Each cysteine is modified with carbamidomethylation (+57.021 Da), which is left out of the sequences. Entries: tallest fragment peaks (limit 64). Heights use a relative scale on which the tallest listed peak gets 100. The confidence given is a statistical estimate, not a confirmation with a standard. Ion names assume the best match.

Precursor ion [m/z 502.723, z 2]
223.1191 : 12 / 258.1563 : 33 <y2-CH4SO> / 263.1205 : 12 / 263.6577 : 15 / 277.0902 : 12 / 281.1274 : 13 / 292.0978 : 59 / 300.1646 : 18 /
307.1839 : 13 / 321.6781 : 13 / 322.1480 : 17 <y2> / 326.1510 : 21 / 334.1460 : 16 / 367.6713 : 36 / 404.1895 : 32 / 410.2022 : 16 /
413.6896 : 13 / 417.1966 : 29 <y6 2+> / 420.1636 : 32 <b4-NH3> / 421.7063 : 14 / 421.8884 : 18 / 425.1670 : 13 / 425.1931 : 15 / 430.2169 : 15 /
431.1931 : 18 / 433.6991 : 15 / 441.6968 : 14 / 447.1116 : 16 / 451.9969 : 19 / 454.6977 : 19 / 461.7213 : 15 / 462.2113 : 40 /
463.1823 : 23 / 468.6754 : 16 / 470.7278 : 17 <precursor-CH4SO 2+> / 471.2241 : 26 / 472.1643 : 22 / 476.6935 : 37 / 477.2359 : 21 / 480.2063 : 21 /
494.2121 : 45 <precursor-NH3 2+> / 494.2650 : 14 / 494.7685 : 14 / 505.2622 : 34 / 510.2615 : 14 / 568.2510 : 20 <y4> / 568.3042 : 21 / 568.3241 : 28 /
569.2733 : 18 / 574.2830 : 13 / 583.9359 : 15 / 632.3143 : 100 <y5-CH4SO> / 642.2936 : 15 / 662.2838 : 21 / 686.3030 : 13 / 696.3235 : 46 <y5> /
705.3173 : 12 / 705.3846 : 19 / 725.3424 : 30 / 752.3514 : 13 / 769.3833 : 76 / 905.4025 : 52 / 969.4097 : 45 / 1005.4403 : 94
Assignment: GNHQVM[+15.9949]M[+15.9949]R [90%]
Modified residues: oxidation on M6 and oxidation on M7; Calculated mass: 1003.4328 Da; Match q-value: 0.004; Protein match: Aconitate hydratase (acnA, A0A0H3CE29); Taxon: Caulobacter vibrioides; Order taken from the database: G1-N2, V5-M6, M7-R8

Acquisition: The origin of the sample is Caulobacter vibrioides NA1000. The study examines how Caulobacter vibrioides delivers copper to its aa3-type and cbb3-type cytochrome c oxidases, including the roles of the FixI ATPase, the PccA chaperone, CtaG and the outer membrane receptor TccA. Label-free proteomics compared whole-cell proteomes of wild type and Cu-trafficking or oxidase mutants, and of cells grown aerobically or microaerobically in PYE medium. Experimental condition: strain: NA1000; material: whole cells. Proteins were cut into peptides with trypsin. Analysis was carried out on timsTOF Pro.